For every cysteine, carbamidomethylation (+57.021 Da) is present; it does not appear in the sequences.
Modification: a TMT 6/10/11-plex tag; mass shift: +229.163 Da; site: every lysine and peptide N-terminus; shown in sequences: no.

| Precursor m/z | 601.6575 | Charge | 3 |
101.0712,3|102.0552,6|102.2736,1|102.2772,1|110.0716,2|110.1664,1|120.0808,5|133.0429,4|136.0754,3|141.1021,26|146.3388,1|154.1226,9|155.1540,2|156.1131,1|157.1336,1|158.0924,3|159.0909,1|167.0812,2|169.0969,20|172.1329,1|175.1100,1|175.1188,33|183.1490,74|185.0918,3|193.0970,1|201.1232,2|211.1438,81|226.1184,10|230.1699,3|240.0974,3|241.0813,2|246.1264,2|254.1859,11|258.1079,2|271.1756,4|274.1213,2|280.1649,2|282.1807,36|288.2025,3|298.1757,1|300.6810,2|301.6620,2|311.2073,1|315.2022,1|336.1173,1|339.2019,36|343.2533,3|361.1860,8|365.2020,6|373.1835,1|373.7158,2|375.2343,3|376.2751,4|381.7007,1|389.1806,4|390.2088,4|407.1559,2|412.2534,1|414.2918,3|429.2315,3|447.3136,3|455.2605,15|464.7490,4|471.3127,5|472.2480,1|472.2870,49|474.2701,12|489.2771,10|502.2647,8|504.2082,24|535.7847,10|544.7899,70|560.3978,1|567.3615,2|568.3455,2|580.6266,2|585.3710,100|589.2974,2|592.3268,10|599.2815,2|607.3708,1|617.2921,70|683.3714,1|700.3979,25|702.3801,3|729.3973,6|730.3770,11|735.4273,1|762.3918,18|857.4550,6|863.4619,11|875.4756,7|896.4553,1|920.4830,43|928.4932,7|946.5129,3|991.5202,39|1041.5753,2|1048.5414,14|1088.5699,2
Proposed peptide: LAGEEQALCIVNTR
Probability: 0.90
Modifications: only the fixed ones | Molecular formula: C73[13C]4H132N21[15N]O25S | Calculated mass: 1801.9559 Da | Explained intensity: 13% | Backbone bonds with an ion: 10 of 13 | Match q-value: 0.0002 | Neutral mass: 1801.951 Da
Ion assignments: 175.1188 -> y1 | 390.2088 -> y3 | 489.2771 -> y4 | 762.3918 -> y6 | 381.7007 -> y6 2+ | 875.4756 -> y7 | 946.5129 -> y8 | 343.2533 -> b1 | 414.2918 -> b2 | 471.3127 -> b3 | 729.3973 -> b5 | 857.4550 -> b6 | 928.4932 -> b7 | 1041.5753 -> b8 | 158.0924 -> y1-NH3 | 373.1835 -> y3-NH3 | 472.2480 -> y4-NH3 | 429.2315 -> y7-H2O 2+ | 101.0712 -> Imm-Q | 102.0552 -> Imm-E | 133.0429 -> Imm-C(cam) | 230.1699 -> tag ion

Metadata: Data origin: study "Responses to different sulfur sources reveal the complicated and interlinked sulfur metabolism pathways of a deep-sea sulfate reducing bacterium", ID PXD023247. In terms of species, the sample is from Oceanidesulfovibrio marinus. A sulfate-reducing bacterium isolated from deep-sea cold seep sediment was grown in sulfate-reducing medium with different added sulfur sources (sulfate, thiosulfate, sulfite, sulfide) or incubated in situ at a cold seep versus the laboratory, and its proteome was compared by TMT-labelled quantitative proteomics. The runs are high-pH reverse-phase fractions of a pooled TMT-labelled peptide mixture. Sample details: run type: fraction series; strain: CS1; material: cells. Digestion enzyme: trypsin. Recorded with HCD fragmentation (instrument: Q Exactive Plus).